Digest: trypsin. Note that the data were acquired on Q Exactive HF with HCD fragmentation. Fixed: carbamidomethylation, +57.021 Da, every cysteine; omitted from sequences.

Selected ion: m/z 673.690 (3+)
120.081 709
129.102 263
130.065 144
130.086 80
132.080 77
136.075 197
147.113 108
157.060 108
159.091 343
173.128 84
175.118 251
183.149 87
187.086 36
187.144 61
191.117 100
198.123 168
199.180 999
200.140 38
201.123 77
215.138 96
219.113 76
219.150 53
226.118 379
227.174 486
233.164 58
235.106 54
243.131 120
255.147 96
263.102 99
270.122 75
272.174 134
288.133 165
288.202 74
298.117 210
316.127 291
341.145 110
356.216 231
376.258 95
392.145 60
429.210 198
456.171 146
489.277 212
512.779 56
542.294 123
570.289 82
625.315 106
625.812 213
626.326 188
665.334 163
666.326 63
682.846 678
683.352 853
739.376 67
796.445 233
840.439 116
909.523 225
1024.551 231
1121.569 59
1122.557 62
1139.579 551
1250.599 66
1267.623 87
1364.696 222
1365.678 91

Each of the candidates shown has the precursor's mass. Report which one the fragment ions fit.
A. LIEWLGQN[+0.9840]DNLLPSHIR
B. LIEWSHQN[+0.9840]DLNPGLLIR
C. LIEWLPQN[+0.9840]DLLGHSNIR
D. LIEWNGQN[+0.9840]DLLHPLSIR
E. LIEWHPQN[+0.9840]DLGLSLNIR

Answer C: LIEWLPQN[+0.9840]DLLGHSNIR. Matched b and y ions: 7 for A, 5 for B, 17 for C, 5 for D and 5 for E.

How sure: 99%
Assigned peaks: 159.091 imm. W; 175.118 y1; 198.123 internal-PQ-CO; 199.180 a2; 215.138 internal-IE-CO; 226.118 internal-PQ; 227.174 b2; 243.131 internal-IE; 288.133 internal-EW-CO; 288.202 y2; 298.117 internal-EW-H2O; 316.127 internal-EW; 341.145 internal-PQN[+0.9840]; 356.216 b3; 429.210 internal-IEW; 456.171 internal-PQN[+0.9840]D; 489.277 y4; 512.779 y9++; 542.294 b4; 570.289 y10++; 625.315 y11-H2O++; 625.812 y11-NH3++; 626.326 y5; 666.326 y6-NH3; 682.846 y12++; 683.352 y6; 796.445 y7; 909.523 y8; 1024.551 y9; 1121.569 y10-H2O; 1122.557 y10-NH3; 1139.579 y10; 1250.599 y11-NH3; 1267.623 y11; 1364.696 y12